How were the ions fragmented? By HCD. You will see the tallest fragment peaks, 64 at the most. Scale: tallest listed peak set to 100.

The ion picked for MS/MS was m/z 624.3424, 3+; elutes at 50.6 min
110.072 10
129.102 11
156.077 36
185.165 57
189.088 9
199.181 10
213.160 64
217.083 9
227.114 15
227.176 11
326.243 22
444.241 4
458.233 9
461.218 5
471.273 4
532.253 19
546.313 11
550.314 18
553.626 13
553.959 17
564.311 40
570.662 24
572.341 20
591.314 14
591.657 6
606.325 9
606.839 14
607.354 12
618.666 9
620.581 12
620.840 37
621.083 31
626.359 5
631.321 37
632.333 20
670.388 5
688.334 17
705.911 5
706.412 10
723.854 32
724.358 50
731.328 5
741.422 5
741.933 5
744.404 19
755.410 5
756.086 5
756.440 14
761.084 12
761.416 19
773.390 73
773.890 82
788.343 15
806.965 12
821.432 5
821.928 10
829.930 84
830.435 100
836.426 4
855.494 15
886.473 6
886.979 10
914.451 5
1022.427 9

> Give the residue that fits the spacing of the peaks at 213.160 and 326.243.
A gap of 113.083 fits leucine or isoleucine (L/I), residue mass 113.084.

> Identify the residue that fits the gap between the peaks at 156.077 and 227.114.
Gap 71.037: alanine (A), residue mass 71.037.

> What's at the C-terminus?
H, histidine.

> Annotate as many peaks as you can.
- y1 +H, 156.077
- y2 +A, 227.114
- y4 +AY, 461.218
- y5 +A, 532.253
- y6 +V, 631.321
- y7 +I, 744.404
- y12^2, 688.334
- y13^2 +A, 723.854
- y14^2 +V, 773.390
- y15^2 +I, 829.930
- y15^3, 553.626
- y16^2 +L, 886.473
- b2 +VL, 213.160
- b3 +I, 326.243
- b9^2, 471.273
- b10^2 +W, 564.311
- b12^2 +IV, 670.388
- b13^2 +A, 705.911
- b14^2 +A, 741.422
- a2, 185.165
- precursor-17^3, 618.666
- internal-LI-28, 199.181
- internal-LI, 227.176
- imm. H, 110.072
- y15^3 M+1, 553.959
- y13^2 M+1, 724.358
- y14^2 M+1, 773.890
- y15^2 M+1, 830.435
- y16^2 M+1, 886.979

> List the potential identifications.
VLIVAGHHNWIVAAYAH
Match confidence: 0.99
Other candidates: n/a